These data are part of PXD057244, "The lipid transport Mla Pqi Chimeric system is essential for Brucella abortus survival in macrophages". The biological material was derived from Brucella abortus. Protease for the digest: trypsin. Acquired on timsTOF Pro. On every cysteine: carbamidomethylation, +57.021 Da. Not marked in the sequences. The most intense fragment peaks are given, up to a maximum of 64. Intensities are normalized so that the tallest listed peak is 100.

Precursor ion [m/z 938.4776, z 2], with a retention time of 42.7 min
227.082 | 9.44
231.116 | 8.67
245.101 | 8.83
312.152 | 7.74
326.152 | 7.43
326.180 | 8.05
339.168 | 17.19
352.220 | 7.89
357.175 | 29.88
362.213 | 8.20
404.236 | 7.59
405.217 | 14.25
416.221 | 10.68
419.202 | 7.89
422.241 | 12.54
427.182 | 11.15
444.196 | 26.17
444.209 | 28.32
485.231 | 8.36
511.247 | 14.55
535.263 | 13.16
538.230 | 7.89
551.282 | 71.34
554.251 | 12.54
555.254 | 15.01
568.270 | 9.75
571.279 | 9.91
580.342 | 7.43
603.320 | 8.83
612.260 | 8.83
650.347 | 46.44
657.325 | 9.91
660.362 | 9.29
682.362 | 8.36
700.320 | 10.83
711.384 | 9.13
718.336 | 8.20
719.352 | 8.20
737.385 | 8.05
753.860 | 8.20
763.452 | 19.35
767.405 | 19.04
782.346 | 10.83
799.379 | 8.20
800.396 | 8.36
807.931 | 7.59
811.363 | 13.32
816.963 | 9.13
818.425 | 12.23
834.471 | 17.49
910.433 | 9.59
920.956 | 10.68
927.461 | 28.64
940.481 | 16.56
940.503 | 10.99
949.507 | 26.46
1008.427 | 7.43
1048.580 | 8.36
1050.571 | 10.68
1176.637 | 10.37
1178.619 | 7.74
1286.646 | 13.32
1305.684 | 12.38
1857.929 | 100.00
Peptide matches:
  QDISQQQVDALVEQFK (confidence 99%)
Molecular formula: C81H130N22O29 | Bond coverage: 9 of 15 | Protein match: Small ribosomal subunit protein bS6 (rpsF, Q57ER2) | Protein's organism: Brucella abortus | Residues whose order the peaks leave open: Q1-I3, A10-L11, Q14-K16
What each peak is:
422.241 y3
551.282 y4
650.347 y5
834.471 y7
949.507 y8
1048.580 y9
1176.637 y10
357.175 b3
444.209 b4
700.320 b6
927.461 b8
405.217 y3-NH3
807.931 y14-H2O^2+
339.168 b3-H2O
427.182 b4-NH3
554.251 b5-H2O
811.363 b7-NH3
910.433 b8-NH3